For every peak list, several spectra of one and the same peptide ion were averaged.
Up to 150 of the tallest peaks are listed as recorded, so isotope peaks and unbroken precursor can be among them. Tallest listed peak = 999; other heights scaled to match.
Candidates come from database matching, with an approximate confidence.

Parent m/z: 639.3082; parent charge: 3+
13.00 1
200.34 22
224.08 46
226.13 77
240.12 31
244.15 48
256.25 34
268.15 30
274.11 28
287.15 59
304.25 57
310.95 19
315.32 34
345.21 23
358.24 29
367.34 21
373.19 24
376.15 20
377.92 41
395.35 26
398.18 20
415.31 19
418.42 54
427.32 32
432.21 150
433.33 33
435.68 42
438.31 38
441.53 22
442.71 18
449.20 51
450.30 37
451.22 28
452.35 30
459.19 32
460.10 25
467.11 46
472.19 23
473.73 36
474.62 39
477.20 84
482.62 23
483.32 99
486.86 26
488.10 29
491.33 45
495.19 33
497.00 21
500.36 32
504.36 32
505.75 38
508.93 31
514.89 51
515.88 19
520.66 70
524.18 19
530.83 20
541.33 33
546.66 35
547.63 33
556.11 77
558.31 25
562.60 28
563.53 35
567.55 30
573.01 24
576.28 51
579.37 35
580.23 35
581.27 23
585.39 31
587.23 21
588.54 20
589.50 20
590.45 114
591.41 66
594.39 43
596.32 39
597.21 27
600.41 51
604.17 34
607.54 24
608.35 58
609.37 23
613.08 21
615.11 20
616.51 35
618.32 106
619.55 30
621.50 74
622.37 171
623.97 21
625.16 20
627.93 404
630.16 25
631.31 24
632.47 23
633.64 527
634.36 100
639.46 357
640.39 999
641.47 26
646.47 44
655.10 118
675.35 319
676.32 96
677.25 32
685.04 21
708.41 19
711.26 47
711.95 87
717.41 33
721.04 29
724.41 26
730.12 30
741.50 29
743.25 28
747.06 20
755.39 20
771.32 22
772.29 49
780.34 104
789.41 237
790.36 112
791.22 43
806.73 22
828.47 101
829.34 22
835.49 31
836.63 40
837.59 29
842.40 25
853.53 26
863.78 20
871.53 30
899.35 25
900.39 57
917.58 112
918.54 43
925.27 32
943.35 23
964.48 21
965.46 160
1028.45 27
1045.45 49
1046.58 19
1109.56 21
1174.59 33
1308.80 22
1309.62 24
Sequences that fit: {"ENNHL[Label:13C(6)]KEQQNGWQER": "99%"}
Chemical formula: C73[13C]6H120N28O28; Calculated monoisotopic mass: 1914.9028 Da; Share of listed intensity explained: 32%; Protein's organism: Escherichia coli; Order taken from the database: E1-N2, L5-K6, E14-R15
Assigned peaks: b2-H2O 226.13; b2 244.15; y2-NH3 287.15; y2 304.25; b3 358.24; y3 432.21; y3 M+1 433.33; b4-H2O 477.20; b8-H2O^2 491.33; b4 495.19; y12^3 520.66; y4-H2O 600.41; y4 618.32; b10^2 621.50; precursor-H2O^3 633.64; y5 675.35; y5 M+1 676.32; y11^2 711.26; b6-H2O 724.41; y6-NH3 772.29; y12^2 780.34; y6 789.41; y6 M+1 790.36; y7-NH3 900.39; y7 917.58; y7 M+1 918.54; y8 1045.45; y8 M+1 1046.58; y9 1174.59

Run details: Sample: Escherichia coli. Ion dissociation was performed by HCD. Fragments were measured at unit resolution, so match them within 0.5 m/z.